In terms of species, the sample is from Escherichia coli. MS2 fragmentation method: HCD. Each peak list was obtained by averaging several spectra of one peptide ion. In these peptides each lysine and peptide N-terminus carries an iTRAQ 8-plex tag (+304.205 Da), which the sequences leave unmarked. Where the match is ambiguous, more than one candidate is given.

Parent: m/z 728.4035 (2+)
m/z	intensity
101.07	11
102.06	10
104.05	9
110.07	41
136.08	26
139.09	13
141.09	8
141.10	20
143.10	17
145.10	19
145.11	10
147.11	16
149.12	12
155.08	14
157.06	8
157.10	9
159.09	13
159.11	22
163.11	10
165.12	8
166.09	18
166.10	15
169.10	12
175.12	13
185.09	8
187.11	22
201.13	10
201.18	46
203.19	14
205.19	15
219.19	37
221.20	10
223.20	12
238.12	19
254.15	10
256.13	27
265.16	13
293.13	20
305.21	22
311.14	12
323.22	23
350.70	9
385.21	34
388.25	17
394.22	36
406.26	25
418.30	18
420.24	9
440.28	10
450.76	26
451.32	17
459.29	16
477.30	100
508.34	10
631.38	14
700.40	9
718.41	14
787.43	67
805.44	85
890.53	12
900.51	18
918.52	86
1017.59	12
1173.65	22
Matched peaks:
m/z 477.30: b2
m/z 918.52: b7
m/z 805.44: b6
m/z 787.43: b6-H2O
m/z 406.26: b1
m/z 305.21: intact tag
m/z 1173.65: b10-H2O
m/z 166.09: y1
m/z 900.51: b7-H2O
m/z 459.29: b2-H2O
m/z 631.38: b4
m/z 718.41: b5
m/z 265.16: y2
m/z 1017.59: b8
m/z 890.53: a7
m/z 700.40: b5-H2O
Match: TAPGSSLVSSVF
Est. probability: 0.99
Alternative assignments: none
Mods: only the fixed ones; Protein's organism: Escherichia coli; Stretches of unproven order: P3-G4